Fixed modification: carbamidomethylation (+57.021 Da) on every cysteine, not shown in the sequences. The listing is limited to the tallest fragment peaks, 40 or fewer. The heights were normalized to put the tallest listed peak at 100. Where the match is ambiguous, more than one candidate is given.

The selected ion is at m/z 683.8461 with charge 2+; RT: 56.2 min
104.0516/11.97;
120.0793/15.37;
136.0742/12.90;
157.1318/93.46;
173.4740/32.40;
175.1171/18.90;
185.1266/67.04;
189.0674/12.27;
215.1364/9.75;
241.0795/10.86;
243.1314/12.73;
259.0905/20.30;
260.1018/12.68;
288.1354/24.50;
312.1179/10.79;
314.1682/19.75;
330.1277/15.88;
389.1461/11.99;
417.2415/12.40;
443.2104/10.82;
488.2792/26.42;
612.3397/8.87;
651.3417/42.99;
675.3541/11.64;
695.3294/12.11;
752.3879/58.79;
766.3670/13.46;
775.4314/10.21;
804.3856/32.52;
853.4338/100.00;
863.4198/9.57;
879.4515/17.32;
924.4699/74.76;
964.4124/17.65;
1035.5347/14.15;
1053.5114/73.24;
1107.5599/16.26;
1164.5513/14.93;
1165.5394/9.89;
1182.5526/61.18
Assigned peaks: 136.07: Y immonium, 157.13: a2+, 175.12: y1+, 185.13: b2+, 215.14: int. LE-CO, 241.08: int. EE-H2O, 243.13: int. LE, 259.09: int. EE, 312.12: int. EEA-H2O, 314.17: b3+, 330.13: int. EEA, 417.24: y3+, 443.21: b4+, 488.28: y4+, 651.34: y5+, 752.39: y6+, 853.43: y7+, 924.47: y8+, 1053.51: y9+, 1164.55: y10-H2O+, 1182.55: y10+
Interpretation: ALEEATTYALER - confident
Monoisotopic mass: 1365.6776 Da | Intensity explained: 72% | Protein match: Medium-chain specific acyl-CoA dehydrogenase, mitochondrial (ROHU_033203, A0A498LBY9) | Protein positions: 297-308 | Organism: Labeo rohita | Residues the ladder does not order: A1-L2, L10-E11

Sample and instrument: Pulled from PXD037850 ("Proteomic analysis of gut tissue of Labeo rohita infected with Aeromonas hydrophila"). Source organism: Labeo rohita. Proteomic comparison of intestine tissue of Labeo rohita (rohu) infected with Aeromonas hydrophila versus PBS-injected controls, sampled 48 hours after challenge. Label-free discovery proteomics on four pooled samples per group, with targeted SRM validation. Conditions of this sample: material: intestine tissue; treatment: vehicle (PBS injection); time: 48 hours post infection. Digestion protease: trypsin. The peptide ions were fragmented by HCD; the mass spectrometer was Orbitrap Fusion.